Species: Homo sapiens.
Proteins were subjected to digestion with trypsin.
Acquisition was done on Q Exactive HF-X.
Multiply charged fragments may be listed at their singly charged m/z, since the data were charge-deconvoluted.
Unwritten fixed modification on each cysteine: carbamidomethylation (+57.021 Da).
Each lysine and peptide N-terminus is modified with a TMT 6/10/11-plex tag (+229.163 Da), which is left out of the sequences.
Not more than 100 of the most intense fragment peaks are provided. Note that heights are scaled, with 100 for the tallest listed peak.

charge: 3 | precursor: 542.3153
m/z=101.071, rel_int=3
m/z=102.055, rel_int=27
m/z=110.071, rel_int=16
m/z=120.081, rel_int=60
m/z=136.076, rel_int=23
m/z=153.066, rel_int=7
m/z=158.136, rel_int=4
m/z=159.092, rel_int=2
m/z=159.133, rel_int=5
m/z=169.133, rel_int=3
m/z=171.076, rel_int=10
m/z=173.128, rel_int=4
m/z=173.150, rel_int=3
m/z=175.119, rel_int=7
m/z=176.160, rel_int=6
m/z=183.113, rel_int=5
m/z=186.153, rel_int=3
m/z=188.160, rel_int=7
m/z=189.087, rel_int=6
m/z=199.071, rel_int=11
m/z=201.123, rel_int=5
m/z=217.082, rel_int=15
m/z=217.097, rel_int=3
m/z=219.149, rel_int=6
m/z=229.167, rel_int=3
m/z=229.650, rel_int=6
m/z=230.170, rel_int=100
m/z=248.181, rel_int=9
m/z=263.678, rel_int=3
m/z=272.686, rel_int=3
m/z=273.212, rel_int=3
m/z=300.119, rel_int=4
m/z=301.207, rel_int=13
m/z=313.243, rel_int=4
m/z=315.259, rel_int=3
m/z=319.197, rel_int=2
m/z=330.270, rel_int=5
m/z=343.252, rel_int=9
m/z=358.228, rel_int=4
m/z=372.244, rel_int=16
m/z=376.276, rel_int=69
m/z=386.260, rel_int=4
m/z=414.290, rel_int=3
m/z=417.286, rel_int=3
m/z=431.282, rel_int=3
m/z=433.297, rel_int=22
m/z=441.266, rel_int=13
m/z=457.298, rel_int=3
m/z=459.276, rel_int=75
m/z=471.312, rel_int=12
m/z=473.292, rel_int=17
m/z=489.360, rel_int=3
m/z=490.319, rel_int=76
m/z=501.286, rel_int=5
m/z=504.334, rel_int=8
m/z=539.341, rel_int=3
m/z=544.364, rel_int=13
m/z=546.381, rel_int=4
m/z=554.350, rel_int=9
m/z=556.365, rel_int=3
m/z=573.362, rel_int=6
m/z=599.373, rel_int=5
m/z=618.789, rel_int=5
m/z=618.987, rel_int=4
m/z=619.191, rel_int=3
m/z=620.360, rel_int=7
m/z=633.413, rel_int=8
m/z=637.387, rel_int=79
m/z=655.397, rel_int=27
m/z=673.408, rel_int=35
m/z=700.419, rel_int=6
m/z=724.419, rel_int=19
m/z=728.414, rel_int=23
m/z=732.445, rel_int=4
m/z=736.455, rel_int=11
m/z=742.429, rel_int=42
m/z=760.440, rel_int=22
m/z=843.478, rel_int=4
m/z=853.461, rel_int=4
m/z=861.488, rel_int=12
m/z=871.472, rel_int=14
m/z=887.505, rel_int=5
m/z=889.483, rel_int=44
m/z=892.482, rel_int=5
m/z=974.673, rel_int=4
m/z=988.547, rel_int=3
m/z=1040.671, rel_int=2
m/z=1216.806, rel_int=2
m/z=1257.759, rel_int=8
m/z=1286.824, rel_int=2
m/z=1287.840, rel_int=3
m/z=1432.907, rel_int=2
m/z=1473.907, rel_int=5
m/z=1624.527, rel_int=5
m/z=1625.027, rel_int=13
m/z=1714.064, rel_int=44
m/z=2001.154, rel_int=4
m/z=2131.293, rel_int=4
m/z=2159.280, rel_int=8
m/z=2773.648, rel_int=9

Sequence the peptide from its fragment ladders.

The 3+ precursor at m/z 542.3153 corresponds to a neutral mass of 1623.924 Da.

y series, reading in from the C-terminus, initial value water plus a proton (19.018):
y1 376.276: +357.258 = K(+229.16)
y2 490.319: +114.043 = N
y3 637.387: +147.068 = F
y4 736.455: +99.068 = V
From: last y ion; to: whole peptide (MH+); difference: 888.48 = unidentified residues

b series (read from the N-terminus; start 1.007, a proton):
b1 301.207: +300.200 = A with the terminal +229.16
b2 372.244: +71.037 = A
b3 459.276: +87.032 = S
b5 673.408: +214.132 = a gap that could be L/I + T
b6 760.440: +87.032 = S
b7 889.483: +129.043 = E
b8 988.547: +99.064 = V
Going from the last b ion to the whole peptide (MH+ minus water): 618.37 = unidentified residues

From these steps alone: AAS(214.132 Da)SEVFNK.

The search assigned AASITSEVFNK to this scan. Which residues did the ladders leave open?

214.132 Da is IT, whose residues add up to 214.132.
Total: 1623.924 Da calculated, 1623.924 Da from the precursor.

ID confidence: 0.99
Labelled peaks: 230.170 (whole tag), 637.387 (y3), 490.319 (y2), 459.276 (b3), 376.276 (y1), 120.081 (immonium F), 889.483 (b7), 742.429 (b6-18), 673.408 (b5), 102.055 (immonium E), 655.397 (b5-18), 760.440 (b6), 473.292 (y2-17), 372.244 (b2), 217.082 (int(SE)), 871.472 (b7-18), 301.207 (b1), 441.266 (b3-18), 861.488 (a7), 736.455 (y4), 199.071 (int(SE-18)), 171.076 (int(TS-18)), 554.350 (b4-18), 620.360 (y3-17), 189.087 (int(TS)), 183.113 (int(SI-18)), 201.123 (int(SI)), 173.128 (int(SI-28)), 732.445 (a6), 431.282 (a3), 273.212 (a1), 988.547 (b8), 319.197 (y3(2+))